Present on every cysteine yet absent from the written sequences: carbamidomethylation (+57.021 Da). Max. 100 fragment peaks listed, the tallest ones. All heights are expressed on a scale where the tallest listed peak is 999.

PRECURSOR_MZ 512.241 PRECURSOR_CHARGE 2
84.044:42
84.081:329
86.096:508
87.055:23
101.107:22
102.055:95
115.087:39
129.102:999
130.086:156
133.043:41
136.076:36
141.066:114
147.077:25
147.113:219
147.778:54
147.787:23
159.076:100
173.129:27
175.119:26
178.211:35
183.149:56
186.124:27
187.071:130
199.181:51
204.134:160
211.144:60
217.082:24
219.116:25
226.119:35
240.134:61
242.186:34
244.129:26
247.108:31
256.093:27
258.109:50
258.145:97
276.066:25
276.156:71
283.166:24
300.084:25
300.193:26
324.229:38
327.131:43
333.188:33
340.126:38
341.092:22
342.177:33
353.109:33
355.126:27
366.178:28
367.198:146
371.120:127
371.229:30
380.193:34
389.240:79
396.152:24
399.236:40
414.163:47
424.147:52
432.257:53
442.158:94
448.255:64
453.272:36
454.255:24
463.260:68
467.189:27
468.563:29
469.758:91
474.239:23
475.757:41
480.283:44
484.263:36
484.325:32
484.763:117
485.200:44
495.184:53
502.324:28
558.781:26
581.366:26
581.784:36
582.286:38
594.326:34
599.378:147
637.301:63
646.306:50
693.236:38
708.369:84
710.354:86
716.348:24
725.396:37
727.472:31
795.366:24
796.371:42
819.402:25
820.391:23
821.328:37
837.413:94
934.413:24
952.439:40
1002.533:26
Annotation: 147.113 -> y1; 204.134 -> y2; 367.198 -> y3; 480.283 -> y4; 594.326 -> y5; 708.369 -> y6; 837.413 -> y7; 952.439 -> y8; 187.071 -> b2; 129.102 -> y1-H2O; 130.086 -> y1-NH3; 186.124 -> y2-H2O; 463.260 -> y4-NH3; 819.402 -> y7-H2O; 820.391 -> y7-NH3; 159.076 -> a2; 342.177 -> int. NNL; 84.044 -> immonium E-H2O; 84.081 -> immonium K-NH3; 86.096 -> immonium L/I; 87.055 -> immonium N; 101.107 -> immonium K; 102.055 -> immonium E; 136.076 -> immonium Y
Best match: AN(deam)ENNLYGK
Match probability: 99%
Alternatives: none close
Modifications: deamidation on N2
Molecular formula: C43H66N12O17
Monoisotopic mass: 1022.4669 Da
Measured neutral mass: 1022.467 Da
Order not shown by the fragments: none

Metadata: Sample organism: Borreliella burgdorferi.